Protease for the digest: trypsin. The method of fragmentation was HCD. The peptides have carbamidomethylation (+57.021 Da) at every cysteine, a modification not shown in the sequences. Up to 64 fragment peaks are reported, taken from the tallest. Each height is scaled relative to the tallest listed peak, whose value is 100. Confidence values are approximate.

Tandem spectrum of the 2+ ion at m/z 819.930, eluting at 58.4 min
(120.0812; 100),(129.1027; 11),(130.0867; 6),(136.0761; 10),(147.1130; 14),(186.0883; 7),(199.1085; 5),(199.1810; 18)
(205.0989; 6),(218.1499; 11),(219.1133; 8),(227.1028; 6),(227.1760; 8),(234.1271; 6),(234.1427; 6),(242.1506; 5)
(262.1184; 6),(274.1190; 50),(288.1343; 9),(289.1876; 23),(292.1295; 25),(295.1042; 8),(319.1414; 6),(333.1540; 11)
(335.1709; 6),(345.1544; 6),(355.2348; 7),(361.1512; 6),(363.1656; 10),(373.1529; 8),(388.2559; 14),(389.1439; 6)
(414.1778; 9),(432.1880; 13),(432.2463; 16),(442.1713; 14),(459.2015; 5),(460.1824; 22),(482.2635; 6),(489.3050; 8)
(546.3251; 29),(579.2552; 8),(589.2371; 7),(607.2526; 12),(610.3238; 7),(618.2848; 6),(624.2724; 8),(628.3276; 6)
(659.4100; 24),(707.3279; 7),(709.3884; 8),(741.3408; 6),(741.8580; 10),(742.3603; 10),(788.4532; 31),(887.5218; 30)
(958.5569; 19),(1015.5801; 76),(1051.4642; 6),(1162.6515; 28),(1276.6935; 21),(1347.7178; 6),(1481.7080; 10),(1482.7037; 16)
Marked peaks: 147.11 y1; 218.15 y2; 289.19 y3; 388.26 y4; 489.31 y5; 546.33 y6; 659.41 y7; 788.45 y8; 887.52 y9; 958.56 y10; 1015.58 y11; 1162.65 y12; 1276.69 y13; 1347.72 y14; 292.13 b3; 363.17 b4; 624.27 b6; 129.10 y1-H2O; 130.09 y1-NH3; 274.12 b3-H2O; 345.15 b4-H2O; 459.20 b5-H2O; 460.18 b5-NH3; 607.25 b6-NH3; 335.17 a4; 186.09 int. AN; 205.10 int. FG; 219.11 int. FA; 242.15 int. VAA; 262.12 int. NF; 319.14 int. NFG; 333.15 int. FAN; 120.08 imm(F)
Match: GSFANFGAVELGTVAAK, probability 99%
Mods: none
Calculated mass: 1637.8413 Da
Share of listed intensity explained: 71%